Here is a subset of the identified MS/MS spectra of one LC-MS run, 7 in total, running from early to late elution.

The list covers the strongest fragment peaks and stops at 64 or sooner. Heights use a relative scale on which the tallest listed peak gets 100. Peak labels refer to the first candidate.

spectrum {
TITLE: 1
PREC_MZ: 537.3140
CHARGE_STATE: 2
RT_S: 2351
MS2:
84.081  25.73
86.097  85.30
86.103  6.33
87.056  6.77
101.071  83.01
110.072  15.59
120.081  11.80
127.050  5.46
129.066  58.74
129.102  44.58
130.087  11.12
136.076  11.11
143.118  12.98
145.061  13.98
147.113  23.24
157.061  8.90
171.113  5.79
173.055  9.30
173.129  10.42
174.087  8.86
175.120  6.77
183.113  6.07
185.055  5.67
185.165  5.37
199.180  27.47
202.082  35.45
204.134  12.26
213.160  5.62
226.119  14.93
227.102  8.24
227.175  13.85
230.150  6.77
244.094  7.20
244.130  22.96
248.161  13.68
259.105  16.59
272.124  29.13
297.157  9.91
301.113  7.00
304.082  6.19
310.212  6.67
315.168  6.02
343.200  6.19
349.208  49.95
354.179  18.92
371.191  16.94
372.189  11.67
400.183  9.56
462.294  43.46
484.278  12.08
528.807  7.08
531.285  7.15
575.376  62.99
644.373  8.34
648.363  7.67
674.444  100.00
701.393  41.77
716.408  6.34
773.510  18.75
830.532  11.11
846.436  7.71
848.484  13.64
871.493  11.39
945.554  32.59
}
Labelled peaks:
mz,ion
84.08,imm K-NH3
86.10,imm L/I
101.07,a(2)+
129.07,b(2)+
129.10,y(1)-H2O+
130.09,y(1)-NH3+
145.06,int N(+0.98)G-CO
147.11,y(1)+
173.06,int N(+0.98)G
185.17,int VI-CO
199.18,int II-CO
213.16,int VI
227.18,int II
230.15,y(2)-H2O+
244.09,b(3)+
248.16,y(2)+
272.12,int N(+0.98)GV
301.11,b(4)+
349.21,y(3)+
371.19,int N(+0.98)GVV
372.19,a(5)+
400.18,b(5)+
462.29,y(4)+
528.81,prec-NH3++
575.38,y(5)+
674.44,y(6)+
773.51,y(7)+
830.53,y(8)+
945.55,y(9)+
Interpretation: GAN(+0.98)GVVIITTK
Confidence: very high

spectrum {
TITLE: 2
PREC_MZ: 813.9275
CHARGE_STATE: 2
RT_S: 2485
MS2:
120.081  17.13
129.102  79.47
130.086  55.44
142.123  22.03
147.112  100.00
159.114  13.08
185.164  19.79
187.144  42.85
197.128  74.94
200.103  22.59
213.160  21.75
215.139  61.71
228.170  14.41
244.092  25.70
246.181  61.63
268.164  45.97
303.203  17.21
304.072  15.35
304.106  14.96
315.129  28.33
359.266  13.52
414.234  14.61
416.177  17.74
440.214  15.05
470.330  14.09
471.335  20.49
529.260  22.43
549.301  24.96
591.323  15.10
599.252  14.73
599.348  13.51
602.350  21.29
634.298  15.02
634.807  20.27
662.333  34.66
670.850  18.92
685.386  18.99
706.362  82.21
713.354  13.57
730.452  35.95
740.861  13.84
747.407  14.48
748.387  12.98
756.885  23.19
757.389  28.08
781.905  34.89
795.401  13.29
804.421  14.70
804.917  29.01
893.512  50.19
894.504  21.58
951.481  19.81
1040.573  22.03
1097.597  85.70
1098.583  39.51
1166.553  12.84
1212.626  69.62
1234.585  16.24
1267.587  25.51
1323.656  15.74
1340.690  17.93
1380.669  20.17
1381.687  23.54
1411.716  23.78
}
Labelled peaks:
mz,ion
120.08,imm F
129.10,y(1)-H2O+
130.09,y(1)-NH3+
147.11,y(1)+
185.16,int LV-CO
187.14,a(2)+
197.13,b(2)-H2O+
200.10,int AQ
213.16,int LV
215.14,b(2)+
228.17,y(2)-H2O+
244.09,int QD
246.18,y(2)+
268.16,b(3)-H2O+
315.13,int AQD
359.27,y(3)+
414.23,b(4)+
416.18,int TAQD
529.26,b(5)+
549.30,y(9)++
602.35,y(5)+
634.30,b(11)++
662.33,y(11)-NH3++
670.85,y(11)++
706.36,y(12)++
730.45,y(6)+
756.89,y(13)++
757.39,y(13)++ isotope
804.42,prec-H2O++
804.92,prec-NH3++
893.51,y(7)+
1040.57,y(8)+
1097.60,y(9)+
1212.63,y(10)+
1267.59,b(11)+
1323.66,y(11)-NH3+
1340.69,y(11)+
1380.67,b(12)+
1411.72,y(12)+
Interpretation: LTAQDGFYKNELVK isolated at M+1
Confidence: very high

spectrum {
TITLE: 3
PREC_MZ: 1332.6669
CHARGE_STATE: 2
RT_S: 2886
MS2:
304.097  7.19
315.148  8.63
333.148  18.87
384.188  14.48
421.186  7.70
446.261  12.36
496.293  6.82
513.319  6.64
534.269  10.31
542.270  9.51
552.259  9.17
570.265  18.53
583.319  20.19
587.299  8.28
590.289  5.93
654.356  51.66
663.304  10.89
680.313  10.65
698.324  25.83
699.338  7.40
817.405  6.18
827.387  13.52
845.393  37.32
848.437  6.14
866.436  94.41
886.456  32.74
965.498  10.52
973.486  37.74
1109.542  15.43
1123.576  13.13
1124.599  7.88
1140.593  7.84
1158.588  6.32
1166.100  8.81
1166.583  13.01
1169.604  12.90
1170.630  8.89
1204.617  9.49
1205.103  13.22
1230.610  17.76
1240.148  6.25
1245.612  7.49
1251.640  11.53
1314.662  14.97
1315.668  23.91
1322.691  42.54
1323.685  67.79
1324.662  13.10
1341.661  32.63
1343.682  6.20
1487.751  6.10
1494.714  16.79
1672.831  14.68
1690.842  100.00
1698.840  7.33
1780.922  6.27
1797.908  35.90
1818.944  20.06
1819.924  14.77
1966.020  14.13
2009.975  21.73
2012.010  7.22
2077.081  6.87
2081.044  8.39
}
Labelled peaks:
mz,ion
315.15,int WQ
384.19,b(5)+
421.19,int PDAH
446.26,y(4)+
534.27,int PDAHI
542.27,a(6)+
552.26,b(6)-H2O+
570.27,b(6)+
583.32,y(5)+
654.36,y(6)+
680.31,b(7)-H2O+
698.32,b(7)+
817.41,a(8)+
827.39,b(8)-H2O+
845.39,b(8)+
848.44,y(8)-H2O+
866.44,y(8)+
965.50,y(9)+
973.49,b(9)+
1109.54,b(23)++
1123.58,y(11)+
1140.59,y(22)++
1166.10,b(24)++
1169.60,b(11)+
1204.62,y(24)++
1230.61,b(25)++
1251.64,y(13)+
1322.69,y(14)+
1323.69,y(14)+ isotope
1341.66,b(13)+
1494.71,y(16)+
1672.83,y(18)-H2O+
1690.84,y(18)+
1698.84,b(18)+
1797.91,b(19)+
1818.94,y(19)+
1966.02,y(20)+
2009.98,b(21)+
2081.04,b(22)+
Interpretation: SPAGAWQFKPVGDAGAGTVPDAHIEGK isolated at M+1
Confidence: very high

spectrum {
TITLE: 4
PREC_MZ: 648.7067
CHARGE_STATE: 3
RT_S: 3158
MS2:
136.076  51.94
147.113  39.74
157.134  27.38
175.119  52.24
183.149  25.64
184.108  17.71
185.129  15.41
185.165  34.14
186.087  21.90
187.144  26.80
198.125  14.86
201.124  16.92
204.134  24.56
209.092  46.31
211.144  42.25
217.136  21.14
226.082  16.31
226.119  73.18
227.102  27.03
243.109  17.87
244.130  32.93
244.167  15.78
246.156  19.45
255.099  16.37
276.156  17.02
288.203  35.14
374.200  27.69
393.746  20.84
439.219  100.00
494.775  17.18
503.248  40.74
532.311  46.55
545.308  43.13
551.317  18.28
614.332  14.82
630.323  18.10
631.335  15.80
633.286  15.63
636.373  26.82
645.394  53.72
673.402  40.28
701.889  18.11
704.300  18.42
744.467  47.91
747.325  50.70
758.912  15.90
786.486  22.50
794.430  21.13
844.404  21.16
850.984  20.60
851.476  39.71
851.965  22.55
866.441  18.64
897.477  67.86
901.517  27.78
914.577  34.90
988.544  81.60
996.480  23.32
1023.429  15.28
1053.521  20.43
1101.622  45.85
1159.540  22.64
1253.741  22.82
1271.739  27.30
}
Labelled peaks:
mz,ion
147.11,y(1)+
204.13,y(2)+
226.12,b(2)-NH3+
532.31,y(6)+
645.39,y(7)+
744.47,y(8)+
850.98,y(17)++
914.58,y(10)+
1253.74,y(13)+
Interpretation: NKGFDKPEIGIVLGTGLGK isolated at M+1
Confidence: high
Runners-up: N(+0.98)KGFDKPEIGIVLGTGLGK - very low

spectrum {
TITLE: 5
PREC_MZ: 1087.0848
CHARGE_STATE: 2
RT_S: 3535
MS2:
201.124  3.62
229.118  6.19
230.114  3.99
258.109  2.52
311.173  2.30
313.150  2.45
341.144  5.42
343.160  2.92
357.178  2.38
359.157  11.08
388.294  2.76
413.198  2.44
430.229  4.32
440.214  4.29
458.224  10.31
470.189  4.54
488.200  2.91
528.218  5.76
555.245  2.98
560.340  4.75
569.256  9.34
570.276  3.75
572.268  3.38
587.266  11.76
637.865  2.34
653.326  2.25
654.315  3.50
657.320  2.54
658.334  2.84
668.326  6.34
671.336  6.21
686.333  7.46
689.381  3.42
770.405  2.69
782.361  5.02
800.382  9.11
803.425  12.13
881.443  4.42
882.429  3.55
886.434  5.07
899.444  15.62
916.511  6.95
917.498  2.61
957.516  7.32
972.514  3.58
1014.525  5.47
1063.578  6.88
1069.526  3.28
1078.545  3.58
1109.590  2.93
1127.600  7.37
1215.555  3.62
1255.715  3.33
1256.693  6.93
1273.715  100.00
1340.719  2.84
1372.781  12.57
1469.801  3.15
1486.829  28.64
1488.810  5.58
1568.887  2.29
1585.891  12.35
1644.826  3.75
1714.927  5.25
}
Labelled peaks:
mz,ion
201.12,a(2)+
229.12,b(2)+
230.11,int TGA
258.11,int GAE
311.17,int NVP
343.16,int EVN
357.18,int INE
359.16,int ETGA
388.29,y(3)+
430.23,a(5)+
440.21,b(5)-H2O+
458.22,b(5)+
560.34,y(5)+
569.26,b(6)-H2O+
587.27,b(6)+
668.33,b(7)-H2O+
686.33,b(7)+
689.38,y(6)+
782.36,b(8)-H2O+
800.38,b(8)+
803.43,y(7)+
881.44,b(9)-H2O+
882.43,b(9)-NH3+
899.44,b(9)+
916.51,y(8)+
972.51,y(18)++
1063.58,y(9)+
1109.59,b(11)+
1255.72,y(11)-H2O+
1256.69,y(11)-NH3+
1273.72,y(11)+
1372.78,y(12)+
1469.80,y(13)-NH3+
1486.83,y(13)+
1585.89,y(14)+
1714.93,y(15)+
Interpretation: VETGAEVNVPLFINEGDKIK isolated at M+1
Confidence: very high

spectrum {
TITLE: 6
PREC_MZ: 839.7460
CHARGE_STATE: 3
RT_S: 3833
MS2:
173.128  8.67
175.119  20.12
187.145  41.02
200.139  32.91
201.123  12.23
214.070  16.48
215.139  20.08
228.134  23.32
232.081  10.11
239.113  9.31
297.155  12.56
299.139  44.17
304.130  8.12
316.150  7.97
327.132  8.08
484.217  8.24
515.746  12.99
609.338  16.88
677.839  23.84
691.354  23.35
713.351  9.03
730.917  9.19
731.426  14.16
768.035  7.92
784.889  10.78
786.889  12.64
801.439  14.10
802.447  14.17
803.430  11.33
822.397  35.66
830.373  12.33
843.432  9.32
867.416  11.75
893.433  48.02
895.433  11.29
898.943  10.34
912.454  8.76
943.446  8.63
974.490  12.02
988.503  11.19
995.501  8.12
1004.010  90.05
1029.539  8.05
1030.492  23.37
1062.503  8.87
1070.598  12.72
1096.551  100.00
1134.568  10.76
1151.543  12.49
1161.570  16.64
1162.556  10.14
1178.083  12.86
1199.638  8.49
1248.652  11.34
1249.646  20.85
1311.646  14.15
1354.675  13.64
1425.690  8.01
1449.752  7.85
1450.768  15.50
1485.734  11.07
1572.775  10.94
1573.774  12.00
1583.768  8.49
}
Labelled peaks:
mz,ion
175.12,y(1)+
187.15,a(2)+
215.14,b(2)+
515.75,y(9)++
677.84,y(12)++
691.35,y(6)+
713.35,y(13)++
786.89,y(14)++
822.40,y(7)+
830.37,b(7)+
843.43,y(15)++
893.43,y(8)+
943.45,b(8)+
1030.49,y(9)+
1161.57,b(10)+
1162.56,b(21)-NH3++
1354.68,y(12)+
1425.69,y(13)+
1485.73,b(13)+
1572.78,y(14)+
1573.77,y(14)+ isotope
Interpretation: TIYEDAHIFAPNLHAMGLMTNR isolated at M+2
Confidence: high

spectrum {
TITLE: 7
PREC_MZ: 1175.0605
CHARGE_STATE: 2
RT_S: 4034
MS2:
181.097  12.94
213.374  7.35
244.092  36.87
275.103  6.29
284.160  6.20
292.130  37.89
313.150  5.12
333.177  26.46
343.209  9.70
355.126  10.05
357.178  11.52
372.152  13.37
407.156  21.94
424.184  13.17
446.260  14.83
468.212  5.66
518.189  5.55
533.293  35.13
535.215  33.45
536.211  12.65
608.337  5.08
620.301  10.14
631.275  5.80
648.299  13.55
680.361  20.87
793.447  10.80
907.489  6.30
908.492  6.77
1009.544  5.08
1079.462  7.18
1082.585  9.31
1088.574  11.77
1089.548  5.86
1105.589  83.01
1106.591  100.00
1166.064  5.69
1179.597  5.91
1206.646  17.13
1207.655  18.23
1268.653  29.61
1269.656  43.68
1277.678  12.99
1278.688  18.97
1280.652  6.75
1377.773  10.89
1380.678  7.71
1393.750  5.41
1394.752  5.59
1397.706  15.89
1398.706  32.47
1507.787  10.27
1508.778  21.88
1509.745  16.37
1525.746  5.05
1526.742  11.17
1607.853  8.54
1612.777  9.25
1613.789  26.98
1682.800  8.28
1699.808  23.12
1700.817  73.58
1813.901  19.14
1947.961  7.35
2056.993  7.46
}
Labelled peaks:
mz,ion
275.10,b(2)-NH3+
292.13,b(2)+
313.15,int PTN
333.18,y(3)+
357.18,int DQI
372.15,int QDQ
407.16,b(3)+
446.26,y(4)+
518.19,b(4)-NH3+
533.29,y(5)+
535.22,b(4)+
620.30,a(5)+
631.28,b(5)-NH3+
648.30,b(5)+
680.36,y(6)+
793.45,y(7)+
907.49,y(8)+
908.49,y(8)+ isotope
1079.46,b(9)+
1105.59,y(10)+
1106.59,y(10)+ isotope
1268.65,y(11)+
1269.66,y(11)+ isotope
1380.68,y(12)-NH3+
1397.71,y(12)+
1398.71,y(12)+ isotope
1525.75,y(13)+
1526.74,y(13)+ isotope
1612.78,y(14)+
1613.79,y(14)+ isotope
1682.80,y(15)-NH3+
1699.81,y(15)+
1700.82,y(15)+ isotope
Interpretation: YQDQISSQEYPTNLFSLGEK isolated at M+2
Confidence: high

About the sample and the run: The origin of the sample is Maribacter sp. MAR_2009_72. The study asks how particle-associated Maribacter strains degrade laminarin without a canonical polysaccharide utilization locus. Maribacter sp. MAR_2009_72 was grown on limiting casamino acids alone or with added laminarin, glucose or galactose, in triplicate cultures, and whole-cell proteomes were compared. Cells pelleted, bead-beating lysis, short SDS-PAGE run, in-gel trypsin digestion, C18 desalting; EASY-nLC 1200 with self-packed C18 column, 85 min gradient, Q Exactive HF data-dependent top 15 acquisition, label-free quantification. The sample: strain: MAR_2009_72 (DSM 29384); material: cells; medium: HaHa_100V with 0.3 g/L casamino acids; treatment: galactose; dose: 2 g/L; time: harvest at OD600 0.25. Enzymatic digestion was performed using trypsin. Measured on Q Exactive HF (HCD).